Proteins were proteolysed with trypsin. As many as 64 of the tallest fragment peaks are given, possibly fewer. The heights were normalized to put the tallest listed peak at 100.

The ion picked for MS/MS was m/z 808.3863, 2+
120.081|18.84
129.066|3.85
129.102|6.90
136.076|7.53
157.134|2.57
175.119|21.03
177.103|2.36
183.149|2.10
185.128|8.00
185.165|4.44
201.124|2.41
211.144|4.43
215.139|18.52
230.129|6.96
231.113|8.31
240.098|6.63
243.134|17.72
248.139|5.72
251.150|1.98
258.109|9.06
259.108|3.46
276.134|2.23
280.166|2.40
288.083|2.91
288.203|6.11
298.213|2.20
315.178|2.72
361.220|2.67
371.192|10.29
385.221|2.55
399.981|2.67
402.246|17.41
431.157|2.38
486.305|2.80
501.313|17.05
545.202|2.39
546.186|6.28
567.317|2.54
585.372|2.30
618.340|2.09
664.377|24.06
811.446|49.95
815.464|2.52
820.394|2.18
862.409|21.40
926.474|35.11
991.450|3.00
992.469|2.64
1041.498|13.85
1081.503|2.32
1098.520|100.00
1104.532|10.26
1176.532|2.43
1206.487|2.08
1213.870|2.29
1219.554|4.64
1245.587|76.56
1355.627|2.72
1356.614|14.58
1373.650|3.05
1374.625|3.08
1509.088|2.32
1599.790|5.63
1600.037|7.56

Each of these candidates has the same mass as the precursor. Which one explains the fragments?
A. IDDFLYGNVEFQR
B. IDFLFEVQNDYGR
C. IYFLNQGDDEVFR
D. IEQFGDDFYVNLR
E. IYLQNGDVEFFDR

IEQFGDDFYVNLR, labeled D.

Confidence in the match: 90%
Assigned peaks: {"imm F": 120.081, "imm Y": 136.076, "y1+": 175.119, "a2+": 215.139, "internal EQ-H2O": 240.098, "b2+": 243.134, "internal QF-CO": 248.139, "internal EQ": 258.109, "internal QF": 276.134, "internal GDD": 288.083, "y2+": 288.203, "b3+": 371.192, "y3-NH3+": 385.221, "y3+": 402.246, "y4+": 501.313, "y5+": 664.377, "y6+": 811.446, "y7+": 926.474, "y8+": 1041.498, "y9-NH3+": 1081.503, "y9+": 1098.520, "y10+": 1245.587, "y11-H2O+": 1355.627, "y11-NH3+": 1356.614, "y11+": 1373.650}